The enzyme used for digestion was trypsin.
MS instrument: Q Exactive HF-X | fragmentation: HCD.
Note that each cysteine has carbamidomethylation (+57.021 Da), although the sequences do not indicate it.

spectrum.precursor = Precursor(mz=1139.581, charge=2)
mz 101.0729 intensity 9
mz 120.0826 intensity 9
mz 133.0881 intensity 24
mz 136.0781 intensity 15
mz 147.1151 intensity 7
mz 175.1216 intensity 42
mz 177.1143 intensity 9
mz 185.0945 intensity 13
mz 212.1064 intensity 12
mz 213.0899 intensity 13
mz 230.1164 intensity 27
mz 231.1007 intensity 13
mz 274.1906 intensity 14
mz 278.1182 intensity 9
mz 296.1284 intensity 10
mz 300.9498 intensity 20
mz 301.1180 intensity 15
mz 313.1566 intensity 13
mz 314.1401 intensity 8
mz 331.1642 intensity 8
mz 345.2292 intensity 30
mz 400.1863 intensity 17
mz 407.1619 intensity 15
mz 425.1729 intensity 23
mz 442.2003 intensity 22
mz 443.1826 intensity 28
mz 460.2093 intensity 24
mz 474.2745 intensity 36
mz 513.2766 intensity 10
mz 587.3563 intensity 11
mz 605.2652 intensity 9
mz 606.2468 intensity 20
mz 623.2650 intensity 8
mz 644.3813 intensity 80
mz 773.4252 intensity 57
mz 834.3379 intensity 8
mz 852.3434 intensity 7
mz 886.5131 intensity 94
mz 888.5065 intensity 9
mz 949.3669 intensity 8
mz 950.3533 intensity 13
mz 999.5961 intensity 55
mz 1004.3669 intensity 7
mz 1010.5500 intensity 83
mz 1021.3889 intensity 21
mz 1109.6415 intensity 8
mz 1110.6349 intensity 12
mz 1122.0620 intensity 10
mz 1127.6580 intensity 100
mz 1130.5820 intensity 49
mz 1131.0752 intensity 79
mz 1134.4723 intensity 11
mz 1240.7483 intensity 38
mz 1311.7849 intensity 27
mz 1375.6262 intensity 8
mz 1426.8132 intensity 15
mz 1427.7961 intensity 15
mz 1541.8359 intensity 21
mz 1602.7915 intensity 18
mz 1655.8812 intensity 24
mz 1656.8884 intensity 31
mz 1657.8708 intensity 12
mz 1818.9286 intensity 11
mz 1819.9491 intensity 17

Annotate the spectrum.
175.12,y1 +R
274.19,y2 +V
345.23,y3 +A
474.27,y4 +E
587.36,y5 +L
644.38,y6 +G
773.43,y7 +E
886.51,y8 +L
999.60,y9 +I
1127.66,y10 +Q
1240.75,y11 +I
1311.78,y12 +A
1426.81,y13 +D
1541.84,y14 +D
1655.88,y15 +N
1818.93,y16 +Y
230.12,b2 +QT
331.16,b3 +T
460.21,b4 +E
623.27,b5 +Y
852.34,b7 +ND
1109.64,y10-H2O
1110.63,y10-NH3
212.11,b2-H2O
213.09,b2-NH3
313.16,b3-H2O
314.14,b3-NH3
442.20,b4-H2O
443.18,b4-NH3
605.27,b5-H2O
606.25,b5-NH3
834.34,b7-H2O
949.37,b8-H2O
950.35,b8-NH3
1021.39,b9-NH3
1134.47,b10-NH3
1375.63,b12-NH3
101.07,a1
1130.58,parent-H2O^2
1131.08,parent-NH3^2
231.10,TE internal
278.12,YN internal
407.16,EYN internal
136.08,Imm-Y
1656.89,y15 13C

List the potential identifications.
- QTTEYNDDAIQILEGLEAVR, probability 99%

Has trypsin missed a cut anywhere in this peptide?
There are none.

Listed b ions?
b2, b3, b4, b5 and b7.

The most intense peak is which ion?
m/z 1127.6580 is due to y10, that is, the last 10 residues (QILEGLEAVR), charge 1+.

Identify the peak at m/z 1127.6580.
The peak at m/z 1127.6580 comes from y10, that is, the last 10 residues (QILEGLEAVR), charge 1+.